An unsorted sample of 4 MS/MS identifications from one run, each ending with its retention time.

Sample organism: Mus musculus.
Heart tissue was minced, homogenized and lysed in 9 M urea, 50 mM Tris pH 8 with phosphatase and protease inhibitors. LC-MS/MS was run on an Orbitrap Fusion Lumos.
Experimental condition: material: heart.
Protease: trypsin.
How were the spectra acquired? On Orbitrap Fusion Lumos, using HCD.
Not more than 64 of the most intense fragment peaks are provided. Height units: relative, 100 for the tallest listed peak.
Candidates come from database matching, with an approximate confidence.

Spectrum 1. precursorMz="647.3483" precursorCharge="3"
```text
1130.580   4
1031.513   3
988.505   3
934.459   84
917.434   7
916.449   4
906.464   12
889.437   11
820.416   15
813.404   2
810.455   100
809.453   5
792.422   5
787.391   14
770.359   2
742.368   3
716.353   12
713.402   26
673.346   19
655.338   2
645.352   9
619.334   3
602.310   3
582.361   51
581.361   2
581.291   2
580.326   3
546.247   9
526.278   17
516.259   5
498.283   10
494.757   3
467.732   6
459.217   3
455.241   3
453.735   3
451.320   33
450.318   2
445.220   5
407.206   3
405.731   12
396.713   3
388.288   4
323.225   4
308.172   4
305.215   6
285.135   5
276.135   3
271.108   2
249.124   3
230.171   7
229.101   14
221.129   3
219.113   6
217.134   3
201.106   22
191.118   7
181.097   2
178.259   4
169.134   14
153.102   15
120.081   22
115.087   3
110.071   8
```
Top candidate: FAGLHFFNPVPMMK[TMTpro] (firm)
Fragment annotation: 110.071 = imm H | 120.081 = imm F | 191.118 = a2 | 201.106 = int. PM-28 | 219.113 = b2 | 229.101 = int. PM | 276.135 = b3 | 285.135 = int. HF | 305.215 = cleaved tag | 308.172 = int. GLH | 405.731 = y4^2+ | 451.320 = y1 | 455.241 = int. GLHF | 459.217 = b8-17^2+ | 467.732 = b8^2+ | 498.283 = a5 | 516.259 = b9^2+ | 526.278 = b5 | 546.247 = int. HFFN | 582.361 = y2 | 645.352 = a6 | 655.338 = b6-18 | 673.346 = b6 | 713.402 = y3 | 792.422 = a7 | 810.455 = y4 | 820.416 = b7 | 906.464 = a8 | 916.449 = b8-18 | 917.434 = b8-17 | 934.459 = b8 | 1031.513 = b9 | 1130.580 = b10
RT (min): 87.7

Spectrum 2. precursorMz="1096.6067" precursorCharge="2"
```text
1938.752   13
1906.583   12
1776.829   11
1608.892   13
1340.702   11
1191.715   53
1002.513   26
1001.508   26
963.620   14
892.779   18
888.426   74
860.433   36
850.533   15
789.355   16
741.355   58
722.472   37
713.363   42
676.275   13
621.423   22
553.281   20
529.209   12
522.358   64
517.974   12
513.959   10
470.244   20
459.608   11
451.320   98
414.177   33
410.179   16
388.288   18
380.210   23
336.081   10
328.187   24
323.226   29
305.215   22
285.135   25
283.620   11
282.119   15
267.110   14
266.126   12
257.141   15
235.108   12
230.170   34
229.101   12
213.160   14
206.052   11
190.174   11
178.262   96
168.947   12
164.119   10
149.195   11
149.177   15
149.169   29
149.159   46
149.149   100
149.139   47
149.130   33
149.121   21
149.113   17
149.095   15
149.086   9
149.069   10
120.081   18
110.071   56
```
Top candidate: VLDFEHFLPMLQTVAK[TMTpro] (firm)
Fragment annotation: 110.071 = imm H | 120.081 = imm F | 213.160 = b2 | 305.215 = cleaved tag | 328.187 = b3 | 414.177 = int. FEH | 451.320 = y1 | 470.244 = int. PMLQ | 522.358 = y2 | 621.423 = y3 | 713.363 = a6 | 722.472 = y4 | 741.355 = b6 | 850.533 = y5 | 860.433 = a7 | 888.426 = b7 | 963.620 = y6 | 1001.508 = b8 | 1002.513 = b8 13C | 1191.715 = y8
RT (min): 108.3

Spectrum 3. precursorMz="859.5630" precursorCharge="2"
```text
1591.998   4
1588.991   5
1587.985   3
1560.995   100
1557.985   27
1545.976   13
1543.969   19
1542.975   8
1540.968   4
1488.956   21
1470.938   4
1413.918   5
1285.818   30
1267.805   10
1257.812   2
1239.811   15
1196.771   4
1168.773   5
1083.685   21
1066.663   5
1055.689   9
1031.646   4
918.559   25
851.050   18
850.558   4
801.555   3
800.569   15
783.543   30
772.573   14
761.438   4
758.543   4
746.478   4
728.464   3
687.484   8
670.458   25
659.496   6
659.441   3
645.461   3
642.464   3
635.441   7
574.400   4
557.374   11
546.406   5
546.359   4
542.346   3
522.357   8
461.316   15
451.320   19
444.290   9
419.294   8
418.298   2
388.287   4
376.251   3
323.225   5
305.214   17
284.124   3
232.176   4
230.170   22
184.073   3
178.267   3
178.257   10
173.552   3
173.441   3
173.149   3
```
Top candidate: [TMTpro]-RLLLPGELAK[TMTpro] (firm)
Fragment annotation: 284.124 = int. PGE | 305.214 = cleaved tag | 451.320 = y1 | 461.316 = b1 | 522.357 = y2 | 542.346 = b7^2+ | 546.406 = a2 | 557.374 = b2-17 | 574.400 = b2 | 635.441 = y3 | 659.496 = a3 | 670.458 = b3-17 | 687.484 = b3 | 746.478 = y4-18 | 772.573 = a4 | 783.543 = b4-17 | 800.569 = b4 | 850.558 = precursor-18^2+ | 851.050 = precursor-17^2+ | 918.559 = y6 | 1031.646 = y7 | 1055.689 = a7 | 1066.663 = b7-17 | 1083.685 = b7 | 1168.773 = a8 | 1196.771 = b8 | 1239.811 = y9-18 | 1257.812 = y9 | 1267.805 = b9
RT (min): 62.3

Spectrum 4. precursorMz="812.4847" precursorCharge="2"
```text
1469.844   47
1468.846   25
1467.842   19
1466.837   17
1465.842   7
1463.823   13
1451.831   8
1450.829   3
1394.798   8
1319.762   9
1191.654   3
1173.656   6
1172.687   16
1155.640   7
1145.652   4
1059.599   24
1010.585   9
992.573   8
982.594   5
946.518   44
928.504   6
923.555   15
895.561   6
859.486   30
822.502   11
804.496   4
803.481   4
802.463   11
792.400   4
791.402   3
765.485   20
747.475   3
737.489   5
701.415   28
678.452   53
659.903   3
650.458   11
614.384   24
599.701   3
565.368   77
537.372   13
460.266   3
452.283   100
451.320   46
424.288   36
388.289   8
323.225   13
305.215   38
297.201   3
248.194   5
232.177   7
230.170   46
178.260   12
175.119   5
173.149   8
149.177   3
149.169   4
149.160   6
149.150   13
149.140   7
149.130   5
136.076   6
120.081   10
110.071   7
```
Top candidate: [TMTpro]-FLLSGTSYK[TMTpro] (firm)
Fragment annotation: 120.081 = imm F | 136.076 = imm Y | 305.215 = cleaved tag | 424.288 = a1 | 451.320 = y1 | 452.283 = b1 | 537.372 = a2 | 565.368 = b2 | 614.384 = y2 | 650.458 = a3 | 678.452 = b3 | 701.415 = y3 | 737.489 = a4 | 747.475 = b4-18 | 765.485 = b4 | 802.463 = y4 | 803.481 = precursor-18^2+ | 804.496 = b5-18 | 822.502 = b5 | 859.486 = y5 | 895.561 = a6 | 923.555 = b6 | 928.504 = y6-18 | 946.518 = y6 | 982.594 = a7 | 992.573 = b7-18 | 1010.585 = b7 | 1059.599 = y7 | 1145.652 = a8 | 1155.640 = b8-18 | 1172.687 = y8 | 1173.656 = b8
RT (min): 69.7